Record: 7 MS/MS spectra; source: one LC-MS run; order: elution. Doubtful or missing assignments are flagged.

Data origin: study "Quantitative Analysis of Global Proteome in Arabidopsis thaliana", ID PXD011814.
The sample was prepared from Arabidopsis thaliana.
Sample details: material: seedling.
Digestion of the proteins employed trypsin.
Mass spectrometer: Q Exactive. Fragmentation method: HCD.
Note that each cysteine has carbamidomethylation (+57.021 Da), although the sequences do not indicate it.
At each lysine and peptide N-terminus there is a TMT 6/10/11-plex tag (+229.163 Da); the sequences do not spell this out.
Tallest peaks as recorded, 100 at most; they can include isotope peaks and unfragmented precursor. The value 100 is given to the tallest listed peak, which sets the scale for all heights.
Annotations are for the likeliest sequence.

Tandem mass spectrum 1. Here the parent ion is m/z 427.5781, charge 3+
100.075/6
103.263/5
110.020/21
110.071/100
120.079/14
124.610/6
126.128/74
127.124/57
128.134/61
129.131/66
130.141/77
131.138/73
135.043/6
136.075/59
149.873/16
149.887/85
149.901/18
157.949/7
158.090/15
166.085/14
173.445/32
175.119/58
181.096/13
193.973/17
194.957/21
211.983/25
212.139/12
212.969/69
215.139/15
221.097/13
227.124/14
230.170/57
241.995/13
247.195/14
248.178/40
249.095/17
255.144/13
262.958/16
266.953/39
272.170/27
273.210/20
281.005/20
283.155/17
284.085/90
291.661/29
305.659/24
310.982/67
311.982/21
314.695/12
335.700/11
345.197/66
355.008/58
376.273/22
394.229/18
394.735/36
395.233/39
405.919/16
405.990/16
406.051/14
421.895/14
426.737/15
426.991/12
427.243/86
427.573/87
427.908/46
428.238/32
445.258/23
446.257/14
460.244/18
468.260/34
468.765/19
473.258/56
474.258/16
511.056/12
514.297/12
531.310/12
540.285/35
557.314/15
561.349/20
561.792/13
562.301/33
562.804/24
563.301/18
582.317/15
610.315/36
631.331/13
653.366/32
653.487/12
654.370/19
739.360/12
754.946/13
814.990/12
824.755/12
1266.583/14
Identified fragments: 175.119 (y1+ +R); 272.170 (y2+ +P); 557.314 (y4+ +ER); 335.700 (y5++ +I); 468.260 (y7++ +QH); 345.197 (b1+ +D); 473.258 (b2+ +Q); 610.315 (b3+ +H); 305.659 (b3++); 158.090 (y1-NH3+); 255.144 (y2-NH3+); 540.285 (y4-NH3+); 653.366 (y5-NH3+); 395.233 (y6-H2O++); 445.258 (a2+); 582.317 (a3+); 110.071 (imm H); 230.170 (cleaved tag); 126.128 (tag reporter); 127.124 (tag reporter); 128.134 (tag reporter); 129.131 (tag reporter); 130.141 (tag reporter); 131.138 (tag reporter); 468.765 (y7++ iso1); 474.258 (b2+ iso1); 654.370 (y5-NH3+ iso1)
Possible sequences: {"DQHIERPR isolated at M+1": "90%"}
Elemental formula: C51[13C]4H91N18[15N]O16
Monoisotopic mass: 1278.6996 Da
Cleavages seen: 6 of 7

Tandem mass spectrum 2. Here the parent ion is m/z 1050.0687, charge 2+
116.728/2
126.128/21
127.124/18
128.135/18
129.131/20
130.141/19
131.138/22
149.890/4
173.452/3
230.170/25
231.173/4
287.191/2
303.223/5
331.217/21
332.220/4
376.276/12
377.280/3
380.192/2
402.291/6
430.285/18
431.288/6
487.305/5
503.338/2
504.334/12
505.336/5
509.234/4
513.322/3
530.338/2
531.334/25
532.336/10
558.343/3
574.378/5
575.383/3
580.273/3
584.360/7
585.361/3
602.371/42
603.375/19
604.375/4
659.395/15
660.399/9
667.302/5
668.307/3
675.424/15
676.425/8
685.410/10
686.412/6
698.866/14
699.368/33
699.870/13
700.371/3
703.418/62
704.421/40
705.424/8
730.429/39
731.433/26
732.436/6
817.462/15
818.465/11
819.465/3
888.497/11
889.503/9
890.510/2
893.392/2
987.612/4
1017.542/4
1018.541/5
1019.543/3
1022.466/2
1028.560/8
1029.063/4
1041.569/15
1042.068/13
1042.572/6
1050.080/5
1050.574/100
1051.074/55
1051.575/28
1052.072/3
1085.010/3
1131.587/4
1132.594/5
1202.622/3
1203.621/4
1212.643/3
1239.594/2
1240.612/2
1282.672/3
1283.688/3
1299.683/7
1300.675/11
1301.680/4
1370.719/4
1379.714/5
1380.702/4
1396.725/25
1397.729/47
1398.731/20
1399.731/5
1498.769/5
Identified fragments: 376.276 (y1+ +K); 504.334 (y2+ +Q); 730.429 (y4+ +PE); 817.462 (y5+ +S); 888.497 (y6+ +A); 1017.542 (y7+ +E); 1131.587 (y8+ +N); 1202.622 (y9+ +A); 1299.683 (y10+ +P); 1396.725 (y11+ +P); 698.866 (y11++); 331.217 (b1+ +T); 430.285 (b2+ +V); 531.334 (b3+ +T); 602.371 (b4+ +A); 703.418 (b5+ +T); 1282.672 (b11+); 487.305 (y2-NH3+); 513.322 (b3-H2O+); 584.360 (b4-H2O+); 685.410 (b5-H2O+); 303.223 (a1+); 402.291 (a2+); 503.338 (a3+); 574.378 (a4+); 675.424 (a5+); 380.192 (internal PPAN); 509.234 (internal PPANE); 580.273 (internal PPANEA); 230.170 (cleaved tag); 126.128 (tag reporter); 127.124 (tag reporter); 128.135 (tag reporter); 129.131 (tag reporter); 130.141 (tag reporter); 131.138 (tag reporter); 231.173 (cleaved tag iso1); 332.220 (b1+ iso1); 377.280 (y1+ iso1); 431.288 (b2+ iso1); 505.336 (y2+ iso1); 532.336 (b3+ iso1); 575.383 (a4+ iso1); 585.361 (b4-H2O+ iso1); 603.375 (b4+ iso1); 604.375 (b4+ iso2); 676.425 (a5+ iso1); 686.412 (b5-H2O+ iso1); 704.421 (b5+ iso1); 705.424 (b5+ iso2); 731.433 (y4+ iso1); 732.436 (y4+ iso2); 818.465 (y5+ iso1); 819.465 (y5+ iso2); 889.503 (y6+ iso1); 890.510 (y6+ iso2); 1132.594 (y8+ iso1); 1203.621 (y9+ iso1)
Possible sequences: {"TVTATPPANEASPEQK": "99%"}
Elemental formula: C85[13C]8H153N21[15N]2O31
Monoisotopic mass: 2098.1312 Da
Cleavages seen: 14 of 15

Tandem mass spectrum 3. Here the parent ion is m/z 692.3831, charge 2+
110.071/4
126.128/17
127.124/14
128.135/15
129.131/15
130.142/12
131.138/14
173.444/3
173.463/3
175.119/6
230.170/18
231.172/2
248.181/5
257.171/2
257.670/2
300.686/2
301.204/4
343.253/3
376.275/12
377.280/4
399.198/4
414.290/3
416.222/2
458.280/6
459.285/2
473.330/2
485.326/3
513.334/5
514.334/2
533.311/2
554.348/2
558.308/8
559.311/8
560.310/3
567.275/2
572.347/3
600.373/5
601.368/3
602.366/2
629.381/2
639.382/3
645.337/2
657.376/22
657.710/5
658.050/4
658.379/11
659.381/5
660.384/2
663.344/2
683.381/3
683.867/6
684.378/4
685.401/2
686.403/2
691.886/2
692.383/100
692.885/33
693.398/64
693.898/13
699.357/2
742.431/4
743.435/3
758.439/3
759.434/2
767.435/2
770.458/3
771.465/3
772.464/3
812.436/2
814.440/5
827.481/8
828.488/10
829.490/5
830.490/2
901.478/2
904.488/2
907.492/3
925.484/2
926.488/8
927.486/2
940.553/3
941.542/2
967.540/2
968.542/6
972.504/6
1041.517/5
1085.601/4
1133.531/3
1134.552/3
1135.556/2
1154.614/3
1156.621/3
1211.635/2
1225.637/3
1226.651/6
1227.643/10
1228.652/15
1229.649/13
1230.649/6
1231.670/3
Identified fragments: 175.119 (y1+ +R); 416.222 (y4+ +PGS); 925.484 (y9+); 343.253 (b1+ +L); 458.280 (b2+ +D); 685.401 (b4+ +NL); 742.431 (b5+ +G); 967.540 (b7+ +PQ); 399.198 (y4-NH3+); 691.886 (p++); 230.170 (cleaved tag); 126.128 (tag reporter); 127.124 (tag reporter); 128.135 (tag reporter); 129.131 (tag reporter); 130.142 (tag reporter); 131.138 (tag reporter); 231.172 (cleaved tag iso1); 459.285 (b2+ iso1); 686.403 (b4+ iso1); 692.383 (p++ iso1); 692.885 (p++ iso2); 743.435 (b5+ iso1); 926.488 (y9+ iso1); 927.486 (y9+ iso2); 968.542 (b7+ iso1)
Possible sequences: {"LDNLGPQPGSR isolated at M+1": "90%"}
Elemental formula: C56[13C]4H100N17[15N]O19
Monoisotopic mass: 1381.7517 Da
Cleavages seen: 6 of 10

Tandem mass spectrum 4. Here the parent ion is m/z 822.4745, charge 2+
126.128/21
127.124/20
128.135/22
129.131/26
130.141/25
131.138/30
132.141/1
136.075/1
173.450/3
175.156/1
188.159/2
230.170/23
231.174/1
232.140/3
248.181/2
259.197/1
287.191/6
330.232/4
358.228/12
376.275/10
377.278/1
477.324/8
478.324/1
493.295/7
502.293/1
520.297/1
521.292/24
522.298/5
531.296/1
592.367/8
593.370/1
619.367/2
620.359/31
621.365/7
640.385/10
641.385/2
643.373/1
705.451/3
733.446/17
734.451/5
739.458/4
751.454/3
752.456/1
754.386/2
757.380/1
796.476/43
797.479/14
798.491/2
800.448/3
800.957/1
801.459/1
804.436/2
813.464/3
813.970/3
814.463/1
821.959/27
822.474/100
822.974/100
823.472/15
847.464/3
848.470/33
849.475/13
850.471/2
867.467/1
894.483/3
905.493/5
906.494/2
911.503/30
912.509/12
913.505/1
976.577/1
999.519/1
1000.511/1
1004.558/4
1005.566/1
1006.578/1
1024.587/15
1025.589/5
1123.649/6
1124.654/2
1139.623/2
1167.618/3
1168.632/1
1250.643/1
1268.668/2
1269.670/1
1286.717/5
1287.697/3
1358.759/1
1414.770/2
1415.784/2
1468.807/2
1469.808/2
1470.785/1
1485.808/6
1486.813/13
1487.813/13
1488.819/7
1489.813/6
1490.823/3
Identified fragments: 376.275 (y1+ +K); 477.324 (y2+ +T); 640.385 (y3+ +Y); 739.458 (y4+ +V); 796.476 (y5+ +G); 911.503 (y6+ +N(+0.98)); 1024.587 (y7+ +I); 1123.649 (y8+ +V); 1286.717 (y9+ +Y); 287.191 (b1+ +G); 358.228 (b2+ +A); 521.292 (b3+ +Y); 620.359 (b4+ +V); 733.446 (b5+ +I); 848.470 (b6+ +N(+0.98)); 905.493 (b7+ +G); 1004.558 (b8+ +V); 1167.618 (b9+ +Y); 1268.668 (b10+ +T); 894.483 (y6-NH3+); 259.197 (a1+); 330.232 (a2+); 493.295 (a3+); 592.367 (a4+); 705.451 (a5+); 1139.623 (a9+); 813.464 (p-H2O++); 822.474 (p++); 136.075 (imm Y); 230.170 (cleaved tag); 126.128 (tag reporter); 127.124 (tag reporter); 128.135 (tag reporter); 129.131 (tag reporter); 130.141 (tag reporter); 131.138 (tag reporter); 132.141 (tag reporter iso1); 231.174 (cleaved tag iso1); 377.278 (y1+ iso1); 478.324 (y2+ iso1); 522.298 (b3+ iso1); 593.370 (a4+ iso1); 621.365 (b4+ iso1); 641.385 (y3+ iso1); 734.451 (b5+ iso1); 797.479 (y5+ iso1); 813.970 (p-H2O++ iso1); 822.974 (p++ iso1); 823.472 (p++ iso2); 849.475 (b6+ iso1); 850.471 (b6+ iso2); 906.494 (b7+ iso1); 912.509 (y6+ iso1); 913.505 (y6+ iso2); 1005.566 (b8+ iso1); 1006.578 (b8+ iso2); 1025.589 (y7+ iso1); 1124.654 (y8+ iso1); 1269.670 (b10+ iso1)
Possible sequences: {"GAYVIN(+0.98)GVYTK": "99%"}
Elemental formula: C71[13C]8H124N14[15N]2O21
Monoisotopic mass: 1642.9336 Da
Cleavages seen: 10 of 10

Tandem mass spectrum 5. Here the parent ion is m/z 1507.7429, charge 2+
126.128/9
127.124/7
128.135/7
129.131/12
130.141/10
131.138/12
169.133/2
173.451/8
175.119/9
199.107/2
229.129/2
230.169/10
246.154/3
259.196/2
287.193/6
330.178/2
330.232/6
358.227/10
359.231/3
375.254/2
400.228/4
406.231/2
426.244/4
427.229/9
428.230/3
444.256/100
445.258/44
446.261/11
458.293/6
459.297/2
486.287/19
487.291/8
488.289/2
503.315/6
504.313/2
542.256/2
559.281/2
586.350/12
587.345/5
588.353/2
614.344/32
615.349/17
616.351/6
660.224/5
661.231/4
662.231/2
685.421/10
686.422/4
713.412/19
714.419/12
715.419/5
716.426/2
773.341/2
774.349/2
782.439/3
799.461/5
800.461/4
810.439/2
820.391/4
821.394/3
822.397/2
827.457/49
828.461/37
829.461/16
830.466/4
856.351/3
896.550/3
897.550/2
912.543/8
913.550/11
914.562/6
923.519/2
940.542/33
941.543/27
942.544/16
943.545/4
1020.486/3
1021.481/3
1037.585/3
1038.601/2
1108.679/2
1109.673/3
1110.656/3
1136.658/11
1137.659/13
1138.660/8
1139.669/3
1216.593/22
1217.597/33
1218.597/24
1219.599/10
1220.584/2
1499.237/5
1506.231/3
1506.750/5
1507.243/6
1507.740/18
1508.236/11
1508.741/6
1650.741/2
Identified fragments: 175.119 (y1+ +R); 246.154 (y2+ +A); 444.256 (y4+ +PT); 559.281 (y5+ +D); 820.391 (y7+ +NF); 1216.593 (y11+); 287.193 (b1+ +G); 358.227 (b2+ +A); 486.287 (b3+ +Q); 614.344 (b4+ +Q); 713.412 (b5+ +V); 827.457 (b6+ +N); 940.542 (b7+ +L); 1037.585 (b8+ +P); 1136.658 (b9+ +V); 229.129 (y2-NH3+); 330.178 (y3-NH3+); 426.244 (y4-H2O+); 427.229 (y4-NH3+); 542.256 (y5-NH3+); 810.439 (b6-NH3+); 923.519 (b7-NH3+); 259.196 (a1+); 330.232 (a2+); 458.293 (a3+); 586.350 (a4+); 685.421 (a5+); 799.461 (a6+); 912.543 (a7+); 1506.231 (p++); 199.107 (internal PT); 660.224 (internal PEGCTD); 230.169 (cleaved tag); 126.128 (tag reporter); 127.124 (tag reporter); 128.135 (tag reporter); 129.131 (tag reporter); 130.141 (tag reporter); 131.138 (tag reporter); 359.231 (b2+ iso1); 428.230 (y4-NH3+ iso1); 445.258 (y4+ iso1); 446.261 (y4+ iso2); 459.297 (a3+ iso1); 487.291 (b3+ iso1); 615.349 (b4+ iso1); 616.351 (b4+ iso2); 661.231 (internal PEGCTD iso1); 662.231 (internal PEGCTD iso2); 686.422 (a5+ iso1); 714.419 (b5+ iso1); 715.419 (b5+ iso2); 716.426 (b5+ iso3); 800.461 (a6+ iso1); 821.394 (y7+ iso1); 822.397 (y7+ iso2); 828.461 (b6+ iso1); 829.461 (b6+ iso2); 830.466 (b6+ iso3); 913.550 (a7+ iso1); 941.543 (b7+ iso1); 942.544 (b7+ iso2); 943.545 (b7+ iso3); 1137.659 (b9+ iso1); 1138.660 (b9+ iso2); 1139.669 (b9+ iso3); 1217.597 (y11+ iso1); 1218.597 (y11+ iso2); 1219.599 (y11+ iso3)
Possible sequences: {"GAQQVNLPVPEGCTDPVAENFDPTAR isolated at M+3": "99%"}
Elemental formula: C126[13C]4H204N35[15N]O44S
Monoisotopic mass: 3010.4657 Da
Cleavages seen: 15 of 25

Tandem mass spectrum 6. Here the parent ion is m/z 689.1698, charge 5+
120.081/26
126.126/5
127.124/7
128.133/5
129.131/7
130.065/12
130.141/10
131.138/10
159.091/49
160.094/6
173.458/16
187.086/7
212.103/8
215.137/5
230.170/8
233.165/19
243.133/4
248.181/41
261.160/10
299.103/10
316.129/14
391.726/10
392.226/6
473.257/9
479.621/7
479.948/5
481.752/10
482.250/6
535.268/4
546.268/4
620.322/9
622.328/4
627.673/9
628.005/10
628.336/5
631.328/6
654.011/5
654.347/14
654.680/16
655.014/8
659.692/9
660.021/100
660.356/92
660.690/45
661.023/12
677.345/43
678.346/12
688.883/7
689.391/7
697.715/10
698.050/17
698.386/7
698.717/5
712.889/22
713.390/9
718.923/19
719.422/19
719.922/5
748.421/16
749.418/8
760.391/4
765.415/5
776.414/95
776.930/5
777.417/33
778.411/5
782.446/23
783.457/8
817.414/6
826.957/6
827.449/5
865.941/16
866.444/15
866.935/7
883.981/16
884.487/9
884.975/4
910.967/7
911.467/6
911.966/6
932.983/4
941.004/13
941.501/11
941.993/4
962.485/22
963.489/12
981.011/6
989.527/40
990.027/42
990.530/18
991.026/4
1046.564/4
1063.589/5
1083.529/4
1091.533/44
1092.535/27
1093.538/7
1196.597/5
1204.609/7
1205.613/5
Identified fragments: 473.257 (b2+ +NE); 620.322 (b3+ +F); 677.345 (b4+ +G); 776.414 (b5+ +V); 962.485 (b6+ +W); 1091.533 (b7+ +E); 1204.609 (b8+ +I); 748.421 (a5+); 535.268 (internal PHGSR); 120.081 (imm F); 159.091 (imm W); 230.170 (cleaved tag); 126.126 (tag reporter); 127.124 (tag reporter); 128.133 (tag reporter); 129.131 (tag reporter); 130.141 (tag reporter); 131.138 (tag reporter); 160.094 (imm W iso1); 678.346 (b4+ iso1); 749.418 (a5+ iso1); 777.417 (b5+ iso1); 963.489 (b6+ iso1); 1092.535 (b7+ iso1); 1093.538 (b7+ iso2); 1205.613 (b8+ iso1)
Possible sequences: {"NEFGVWEIFLPNNTDGSPAIPHGSRVK isolated at M+2": "80%", "NEFGVWEIFLPN(+0.98)NTDGSPAIPHGSRVK isolated at M+1": "5%"}

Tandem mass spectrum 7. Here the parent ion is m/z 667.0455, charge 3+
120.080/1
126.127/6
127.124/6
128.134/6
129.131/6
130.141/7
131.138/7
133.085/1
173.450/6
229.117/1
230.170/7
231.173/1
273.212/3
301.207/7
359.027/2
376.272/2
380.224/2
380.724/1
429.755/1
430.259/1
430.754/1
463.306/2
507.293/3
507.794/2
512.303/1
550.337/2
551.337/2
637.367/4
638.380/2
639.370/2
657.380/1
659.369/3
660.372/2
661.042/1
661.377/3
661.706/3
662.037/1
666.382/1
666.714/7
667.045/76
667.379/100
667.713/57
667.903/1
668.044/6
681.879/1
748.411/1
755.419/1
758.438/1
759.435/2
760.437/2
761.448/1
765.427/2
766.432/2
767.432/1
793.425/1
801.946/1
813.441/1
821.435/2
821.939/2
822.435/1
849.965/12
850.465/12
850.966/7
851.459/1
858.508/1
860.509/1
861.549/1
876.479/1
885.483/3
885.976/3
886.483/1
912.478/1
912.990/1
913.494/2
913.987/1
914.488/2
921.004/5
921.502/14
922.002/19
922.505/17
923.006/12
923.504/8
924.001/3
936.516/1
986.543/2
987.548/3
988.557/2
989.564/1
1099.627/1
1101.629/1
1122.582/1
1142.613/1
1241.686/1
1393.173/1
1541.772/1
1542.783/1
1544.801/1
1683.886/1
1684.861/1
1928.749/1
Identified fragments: none
Possible sequences: not identified